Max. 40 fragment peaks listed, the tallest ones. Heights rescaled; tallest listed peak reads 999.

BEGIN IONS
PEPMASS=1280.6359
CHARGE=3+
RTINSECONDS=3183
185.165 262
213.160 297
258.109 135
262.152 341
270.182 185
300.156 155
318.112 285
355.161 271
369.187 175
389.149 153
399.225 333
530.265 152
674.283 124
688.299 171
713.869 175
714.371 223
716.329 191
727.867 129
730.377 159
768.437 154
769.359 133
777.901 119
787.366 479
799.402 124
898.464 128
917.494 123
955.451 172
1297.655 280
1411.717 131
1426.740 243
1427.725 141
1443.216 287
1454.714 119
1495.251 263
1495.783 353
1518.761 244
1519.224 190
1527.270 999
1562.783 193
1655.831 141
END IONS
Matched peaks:
369.187	y4+
917.494	y9+
1443.216	y25++
1527.270	y27++ +PA
1562.783	y28++ +A
213.160	b2+ +VL
270.182	b3+ +G
399.225	b4+ +E
530.265	b5+ +M
716.329	b7+ +GE
787.366	b8+ +A
955.451	b10+ +PA
1518.761	y27-NH3++
769.359	b8-H2O+
185.165	a2+
258.109	internal EQ
300.156	internal LGE
318.112	internal GEM
355.161	internal PEQ
389.149	internal MGEA
730.377	internal PEQYLV
Matches:
1. VLGEMGEAPAPEQYLVLEELIDM[Oxidation]NQHHLNALGVGH - 90%
PTMs: oxidation on M23 | Molecular formula: C168H263N45O54S2 | Theoretical neutral mass: 3838.8658 Da | Error: +5.2 ppm | Bond coverage: 9 of 34 | Source protein: Mevalonate kinase (MVK, Q03426) | Taxon: Homo sapiens | Stretches of unproven order: V1-L2, G6-E7, P9-A10, P11-H26, H27-L31, G32-H35

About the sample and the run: Sample: Homo sapiens. Fragmentation | HCD.